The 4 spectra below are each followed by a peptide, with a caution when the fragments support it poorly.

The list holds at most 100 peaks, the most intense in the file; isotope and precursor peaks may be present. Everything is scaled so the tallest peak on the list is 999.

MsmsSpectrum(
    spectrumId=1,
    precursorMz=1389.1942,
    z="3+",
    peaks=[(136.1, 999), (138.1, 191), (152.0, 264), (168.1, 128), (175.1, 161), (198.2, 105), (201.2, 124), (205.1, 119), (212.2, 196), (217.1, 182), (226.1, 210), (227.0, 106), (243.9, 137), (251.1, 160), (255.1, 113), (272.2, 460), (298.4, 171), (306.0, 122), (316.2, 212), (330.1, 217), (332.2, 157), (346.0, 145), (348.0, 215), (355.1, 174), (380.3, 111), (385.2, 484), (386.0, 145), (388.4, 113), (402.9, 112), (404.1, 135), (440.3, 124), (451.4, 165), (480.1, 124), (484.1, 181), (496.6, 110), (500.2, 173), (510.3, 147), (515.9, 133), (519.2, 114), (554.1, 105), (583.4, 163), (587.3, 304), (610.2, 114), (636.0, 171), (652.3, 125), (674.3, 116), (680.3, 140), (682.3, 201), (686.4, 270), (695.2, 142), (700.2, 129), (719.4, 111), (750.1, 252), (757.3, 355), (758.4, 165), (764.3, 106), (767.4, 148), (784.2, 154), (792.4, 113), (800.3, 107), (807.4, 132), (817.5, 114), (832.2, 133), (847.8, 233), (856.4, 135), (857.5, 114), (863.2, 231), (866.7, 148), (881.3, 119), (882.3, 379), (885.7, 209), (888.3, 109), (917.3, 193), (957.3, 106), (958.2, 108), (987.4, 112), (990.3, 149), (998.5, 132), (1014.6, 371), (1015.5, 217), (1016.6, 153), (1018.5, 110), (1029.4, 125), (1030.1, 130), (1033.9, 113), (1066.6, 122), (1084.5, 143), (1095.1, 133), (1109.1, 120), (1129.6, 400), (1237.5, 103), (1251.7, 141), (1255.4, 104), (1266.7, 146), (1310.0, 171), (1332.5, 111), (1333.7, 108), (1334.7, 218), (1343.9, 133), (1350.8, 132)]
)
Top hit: no confident match

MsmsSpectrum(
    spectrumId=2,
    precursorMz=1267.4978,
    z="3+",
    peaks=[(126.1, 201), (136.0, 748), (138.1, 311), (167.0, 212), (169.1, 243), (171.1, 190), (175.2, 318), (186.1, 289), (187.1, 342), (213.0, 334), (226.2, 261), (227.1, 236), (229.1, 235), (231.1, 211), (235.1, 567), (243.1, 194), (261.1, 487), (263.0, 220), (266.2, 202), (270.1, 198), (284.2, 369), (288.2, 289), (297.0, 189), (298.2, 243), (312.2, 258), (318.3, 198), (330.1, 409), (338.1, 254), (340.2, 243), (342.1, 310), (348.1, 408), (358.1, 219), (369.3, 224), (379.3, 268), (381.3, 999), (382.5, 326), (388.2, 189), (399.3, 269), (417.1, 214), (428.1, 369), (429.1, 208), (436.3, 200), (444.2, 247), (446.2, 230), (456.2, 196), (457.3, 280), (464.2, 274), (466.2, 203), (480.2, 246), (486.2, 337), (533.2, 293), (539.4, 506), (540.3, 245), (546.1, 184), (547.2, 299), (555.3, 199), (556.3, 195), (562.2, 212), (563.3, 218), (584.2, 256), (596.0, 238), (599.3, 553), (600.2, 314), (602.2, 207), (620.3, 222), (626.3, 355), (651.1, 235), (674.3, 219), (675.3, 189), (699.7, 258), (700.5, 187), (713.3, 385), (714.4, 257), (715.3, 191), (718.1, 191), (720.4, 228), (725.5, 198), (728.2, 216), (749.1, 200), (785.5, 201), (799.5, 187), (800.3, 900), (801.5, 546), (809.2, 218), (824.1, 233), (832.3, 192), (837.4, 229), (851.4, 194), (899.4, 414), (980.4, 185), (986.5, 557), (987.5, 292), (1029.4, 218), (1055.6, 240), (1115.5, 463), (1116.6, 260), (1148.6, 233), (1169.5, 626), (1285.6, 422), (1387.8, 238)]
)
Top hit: unidentified

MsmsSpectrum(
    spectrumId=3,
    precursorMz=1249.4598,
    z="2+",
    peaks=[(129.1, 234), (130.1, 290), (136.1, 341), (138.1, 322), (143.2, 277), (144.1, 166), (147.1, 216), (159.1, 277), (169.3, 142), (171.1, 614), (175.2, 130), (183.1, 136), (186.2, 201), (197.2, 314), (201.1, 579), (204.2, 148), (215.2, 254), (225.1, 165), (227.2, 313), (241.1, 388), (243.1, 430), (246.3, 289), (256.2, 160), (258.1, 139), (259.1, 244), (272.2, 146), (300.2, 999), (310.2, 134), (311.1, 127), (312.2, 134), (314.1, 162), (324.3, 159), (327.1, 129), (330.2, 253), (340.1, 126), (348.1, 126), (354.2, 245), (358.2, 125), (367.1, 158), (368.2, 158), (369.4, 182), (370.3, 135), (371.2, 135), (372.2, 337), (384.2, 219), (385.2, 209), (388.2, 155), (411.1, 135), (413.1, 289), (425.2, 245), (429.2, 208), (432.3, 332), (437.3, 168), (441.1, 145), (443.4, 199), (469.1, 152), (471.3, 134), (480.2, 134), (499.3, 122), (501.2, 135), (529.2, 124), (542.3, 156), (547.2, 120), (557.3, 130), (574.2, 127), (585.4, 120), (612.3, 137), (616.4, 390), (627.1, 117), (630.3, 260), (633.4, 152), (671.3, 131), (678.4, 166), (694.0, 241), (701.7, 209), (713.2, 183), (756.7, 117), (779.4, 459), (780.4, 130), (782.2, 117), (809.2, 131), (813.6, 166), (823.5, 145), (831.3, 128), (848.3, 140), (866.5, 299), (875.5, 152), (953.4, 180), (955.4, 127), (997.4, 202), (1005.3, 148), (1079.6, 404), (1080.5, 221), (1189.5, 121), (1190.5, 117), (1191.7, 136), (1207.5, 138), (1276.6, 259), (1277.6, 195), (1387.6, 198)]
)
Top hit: VAELEEEQS[Phospho]QGS[Phospho]SSYS[Phospho]DWVK - 65% / VAELEEEQS[Phospho]QGSS[Phospho]SYS[Phospho]DWVK - 10% / VAELEEEQS[Phospho]QGS[Phospho]SS[Phospho]YSDWVK - 5%
Identified fragments, taking the likeliest candidate:
129.1 → y1-H2O
130.1 → y1-NH3
136.1 → Imm-Y
143.2 → a2
147.1 → y1
159.1 → Imm-W
171.1 → b2
246.3 → y2
272.2 → a3
300.2 → b3
413.1 → b4
432.3 → y3
542.3 → b5
547.2 → y4
616.4 → y5-H3PO4
671.3 → b6
779.4 → y6-H3PO4
780.4 → y6-H3PO4 iso1
866.5 → y7-H3PO4
953.4 → y8-H3PO4
997.4 → b9-H3PO4

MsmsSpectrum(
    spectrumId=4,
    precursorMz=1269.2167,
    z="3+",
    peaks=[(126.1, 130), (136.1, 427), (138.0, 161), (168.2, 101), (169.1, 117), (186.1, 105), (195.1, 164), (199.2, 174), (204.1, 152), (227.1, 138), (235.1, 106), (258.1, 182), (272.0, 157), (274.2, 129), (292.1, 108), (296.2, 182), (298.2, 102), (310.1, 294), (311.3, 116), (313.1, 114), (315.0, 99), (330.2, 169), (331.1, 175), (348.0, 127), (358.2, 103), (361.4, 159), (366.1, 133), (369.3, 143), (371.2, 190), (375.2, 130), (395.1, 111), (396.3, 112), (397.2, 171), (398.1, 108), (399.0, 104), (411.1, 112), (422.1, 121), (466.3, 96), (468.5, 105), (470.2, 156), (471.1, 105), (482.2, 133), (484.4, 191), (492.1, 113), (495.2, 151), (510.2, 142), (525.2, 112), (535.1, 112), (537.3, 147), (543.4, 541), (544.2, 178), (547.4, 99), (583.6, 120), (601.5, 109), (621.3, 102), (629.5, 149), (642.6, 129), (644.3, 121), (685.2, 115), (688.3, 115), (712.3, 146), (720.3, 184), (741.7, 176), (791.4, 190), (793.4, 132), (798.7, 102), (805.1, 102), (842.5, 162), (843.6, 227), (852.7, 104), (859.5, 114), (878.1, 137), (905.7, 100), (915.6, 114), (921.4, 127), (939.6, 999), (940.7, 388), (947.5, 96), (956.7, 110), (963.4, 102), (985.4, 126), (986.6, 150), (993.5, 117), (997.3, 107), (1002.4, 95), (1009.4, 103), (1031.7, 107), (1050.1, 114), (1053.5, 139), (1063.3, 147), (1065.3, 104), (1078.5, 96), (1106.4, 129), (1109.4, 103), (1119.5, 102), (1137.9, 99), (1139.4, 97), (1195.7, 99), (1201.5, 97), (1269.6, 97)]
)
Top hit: unknown

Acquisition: The specimen is from Mus musculus. Source instrument: Orbitrap Fusion Lumos. MS2 resolution: low (0.5 m/z tolerance).